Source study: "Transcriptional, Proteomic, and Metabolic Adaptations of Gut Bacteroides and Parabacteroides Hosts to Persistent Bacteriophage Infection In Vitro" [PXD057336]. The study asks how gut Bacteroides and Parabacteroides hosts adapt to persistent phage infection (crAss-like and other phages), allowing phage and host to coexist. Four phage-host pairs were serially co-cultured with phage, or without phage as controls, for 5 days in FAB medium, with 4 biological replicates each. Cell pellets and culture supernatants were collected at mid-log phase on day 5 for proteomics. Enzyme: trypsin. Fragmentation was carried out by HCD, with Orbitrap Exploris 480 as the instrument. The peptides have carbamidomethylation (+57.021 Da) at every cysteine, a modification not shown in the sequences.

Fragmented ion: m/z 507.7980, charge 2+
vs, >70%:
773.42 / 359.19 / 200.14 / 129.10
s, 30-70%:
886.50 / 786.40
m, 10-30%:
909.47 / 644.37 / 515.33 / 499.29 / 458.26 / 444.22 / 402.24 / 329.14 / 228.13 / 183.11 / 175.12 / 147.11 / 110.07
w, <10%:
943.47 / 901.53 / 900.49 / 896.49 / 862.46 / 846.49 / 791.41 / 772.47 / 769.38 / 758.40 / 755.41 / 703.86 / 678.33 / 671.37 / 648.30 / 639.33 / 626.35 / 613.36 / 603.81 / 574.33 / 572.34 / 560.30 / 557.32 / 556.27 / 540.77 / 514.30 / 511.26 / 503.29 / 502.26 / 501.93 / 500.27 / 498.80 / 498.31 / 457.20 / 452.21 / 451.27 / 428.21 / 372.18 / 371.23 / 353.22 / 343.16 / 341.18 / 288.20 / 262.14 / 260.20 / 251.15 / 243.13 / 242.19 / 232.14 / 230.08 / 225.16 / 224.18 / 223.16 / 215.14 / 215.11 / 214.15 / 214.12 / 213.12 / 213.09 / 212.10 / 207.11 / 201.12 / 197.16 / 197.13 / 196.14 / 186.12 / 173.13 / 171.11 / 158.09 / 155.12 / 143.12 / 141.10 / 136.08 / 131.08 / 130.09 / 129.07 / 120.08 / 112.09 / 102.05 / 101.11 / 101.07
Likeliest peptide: KLEELGIGR, 99%
Mods: none
Theoretical neutral mass: 1013.5869 Da
Explained intensity: 31%
Bond coverage: 7 of 8
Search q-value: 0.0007
Explained peaks:
- y1+, 175.12
- y2+, 232.14
- y4+, 402.24
- y5+, 515.33
- y6+, 644.37
- y7+, 773.42
- y8+, 886.50
- b2+, 242.19
- b3+, 371.23
- b4+, 500.27
- b5+, 613.36
- y1-NH3+, 158.09
- y2-NH3+, 215.11
- y5-NH3+, 498.31
- y7-H2O+, 755.41
- b2-H2O+, 224.18
- b2-NH3+, 225.16
- b3-H2O+, 353.22
- a1+, 101.11
- prec-H2O++, 498.80
- prec-NH3++, 499.29
- int GIG, 228.13
- int LEE, 372.18
- imm E, 102.05
- imm R-NH3, 112.09